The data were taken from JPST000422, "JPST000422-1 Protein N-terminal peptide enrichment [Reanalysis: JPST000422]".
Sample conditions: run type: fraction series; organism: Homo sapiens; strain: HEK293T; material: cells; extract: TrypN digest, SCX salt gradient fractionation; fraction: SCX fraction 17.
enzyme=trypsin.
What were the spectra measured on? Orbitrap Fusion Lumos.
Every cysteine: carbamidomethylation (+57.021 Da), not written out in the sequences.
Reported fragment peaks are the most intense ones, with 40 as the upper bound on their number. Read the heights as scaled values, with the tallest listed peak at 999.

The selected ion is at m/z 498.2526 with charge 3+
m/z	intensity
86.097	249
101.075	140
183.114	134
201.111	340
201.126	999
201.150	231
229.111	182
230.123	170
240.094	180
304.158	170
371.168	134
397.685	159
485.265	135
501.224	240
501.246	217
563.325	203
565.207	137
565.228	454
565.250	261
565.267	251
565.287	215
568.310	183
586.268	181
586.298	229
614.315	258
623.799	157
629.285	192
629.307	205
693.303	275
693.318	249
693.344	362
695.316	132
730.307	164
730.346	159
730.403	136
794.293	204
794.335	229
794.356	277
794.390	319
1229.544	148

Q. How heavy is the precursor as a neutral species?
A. Take the m/z, subtract 1.00728, multiply what remains by 3, and you get 1491.736 Da.

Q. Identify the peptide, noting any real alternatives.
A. DIQQTLTQNM(+15.99)ER
How sure: very high, 99%
Other candidates: none found

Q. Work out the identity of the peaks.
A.
86.097,imm L/I
201.126,a2
229.111,b2
304.158,y2
397.685,y6^2+
501.246,y4-64
565.250,y4
586.268,b5
623.799,y10-18^2+
629.307,y5-64
693.303,y5
730.346,y6-64
794.356,y6

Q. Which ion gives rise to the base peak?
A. The peak at m/z 201.126 is a2: the first 2 residues (DI), charge 1+, minus CO.

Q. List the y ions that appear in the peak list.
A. y2, y4, y5 and y6.

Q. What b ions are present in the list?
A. b2 and b5.

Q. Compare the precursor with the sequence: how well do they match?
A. The theoretical m/z is 498.2402, which gives an error of +24.9 ppm.